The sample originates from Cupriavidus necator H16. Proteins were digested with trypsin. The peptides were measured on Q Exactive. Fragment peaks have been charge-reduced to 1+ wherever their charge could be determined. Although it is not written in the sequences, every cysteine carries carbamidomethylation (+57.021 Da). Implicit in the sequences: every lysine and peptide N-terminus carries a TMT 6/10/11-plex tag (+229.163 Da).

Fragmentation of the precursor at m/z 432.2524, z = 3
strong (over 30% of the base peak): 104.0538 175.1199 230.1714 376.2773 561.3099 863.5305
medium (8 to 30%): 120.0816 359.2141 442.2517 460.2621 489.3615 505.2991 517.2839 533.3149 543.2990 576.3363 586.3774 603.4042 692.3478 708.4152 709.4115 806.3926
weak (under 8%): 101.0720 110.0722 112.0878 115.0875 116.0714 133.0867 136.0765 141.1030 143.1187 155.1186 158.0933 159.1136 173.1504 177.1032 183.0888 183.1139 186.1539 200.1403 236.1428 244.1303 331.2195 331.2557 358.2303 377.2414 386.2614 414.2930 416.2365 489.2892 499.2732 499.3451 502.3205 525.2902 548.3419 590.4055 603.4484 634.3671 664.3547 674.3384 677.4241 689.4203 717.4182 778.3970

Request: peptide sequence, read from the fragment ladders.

The uncharged mass of the precursor at m/z 432.2524 (3+) is 1293.735 Da.

y series, reading in from the C-terminus, initial value water plus a proton (19.018):
y1 376.2773: +357.2595 = K(+229.16)
y2 489.3615: +113.0842 = L/I
y3 603.4042: +114.0427 = N
From: last y ion; to: whole peptide (MH+); difference: 691.34 = a stretch of undetermined residues

b fragments, read from the N-terminus, starting with one proton (1.007):
b1 359.2141: +358.2068 = E with the terminal +229.16
b2 460.2621: +101.0480 = T
b3 561.3099: +101.0478 = T
b4 692.3478: +131.0379 = M
b5 806.3926: +114.0448 = N
Difference between MH+ less water and the last b ion: 470.34 = possibly K(+229.16) + L/I

The matching sequence is ETTMNIK, which has a calculated mass of 1293.737 Da. These steps cannot tell L from I.

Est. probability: 99%
Annotated peaks: y1 at 376.28; y2 at 489.36; y3 at 603.40; b1 at 359.21; b2 at 460.26; b3 at 561.31; b4 at 692.35; b5 at 806.39; y3-NH3 at 586.38; y4-NH3 at 717.42; b2-H2O at 442.25; b3-H2O at 543.30; b4-H2O at 674.34; a1 at 331.22; a3 at 533.31; a4 at 664.35; a5 at 778.40; imm(M) at 104.05; cleaved tag at 230.17